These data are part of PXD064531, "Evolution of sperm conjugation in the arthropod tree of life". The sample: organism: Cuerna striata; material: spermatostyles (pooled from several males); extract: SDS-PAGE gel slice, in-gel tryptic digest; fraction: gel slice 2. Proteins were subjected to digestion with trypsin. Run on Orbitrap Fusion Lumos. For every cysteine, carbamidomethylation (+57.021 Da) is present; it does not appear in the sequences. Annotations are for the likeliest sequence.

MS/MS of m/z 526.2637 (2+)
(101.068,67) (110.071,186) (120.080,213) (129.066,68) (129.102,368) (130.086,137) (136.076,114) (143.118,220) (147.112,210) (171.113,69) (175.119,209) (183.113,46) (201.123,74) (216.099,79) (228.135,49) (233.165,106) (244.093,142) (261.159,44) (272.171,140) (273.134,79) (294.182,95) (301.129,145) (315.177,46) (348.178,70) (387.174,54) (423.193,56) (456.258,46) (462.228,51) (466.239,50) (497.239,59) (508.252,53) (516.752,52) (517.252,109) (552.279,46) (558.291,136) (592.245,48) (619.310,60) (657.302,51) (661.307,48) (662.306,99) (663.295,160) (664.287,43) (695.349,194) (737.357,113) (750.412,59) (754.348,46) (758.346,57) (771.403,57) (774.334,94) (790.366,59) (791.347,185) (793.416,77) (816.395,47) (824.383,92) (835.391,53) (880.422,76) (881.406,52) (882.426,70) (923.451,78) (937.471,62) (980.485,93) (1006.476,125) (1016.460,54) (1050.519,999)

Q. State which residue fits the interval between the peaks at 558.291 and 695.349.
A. Measured gap 137.058 versus residue mass 137.059: a match to histidine (H).

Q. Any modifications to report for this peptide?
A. Modifications to report: none.

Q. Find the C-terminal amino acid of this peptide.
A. Lysine, i.e. K.

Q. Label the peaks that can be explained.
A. 129.102 -> y1-H2O+; 120.080 -> Imm-F; 147.112 -> y1+; 695.349 -> y5+; 110.071 -> Imm-H; 244.093 -> b3+; 130.086 -> y1-NH3+; 558.291 -> y4+; 136.076 -> Imm-Y; 517.252 -> prec-H2O++; 294.182 -> y2+; 980.485 -> y8+; 216.099 -> a3+; 923.451 -> y7+; 348.178 -> y5++; 129.066 -> b2+; 758.346 -> b7+; 657.302 -> b6+; 462.228 -> y7++

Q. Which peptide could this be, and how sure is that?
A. AGDIHYTFK
Reliability: 99%

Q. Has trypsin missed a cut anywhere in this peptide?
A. No site was missed.

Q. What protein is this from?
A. Lipocalin/cytosolic fatty-acid binding domain-containing protein (g.41144, A0A1B6G7P8, Cuerna arida), residues 101 to 109; it is shared, with other genes numbering 2.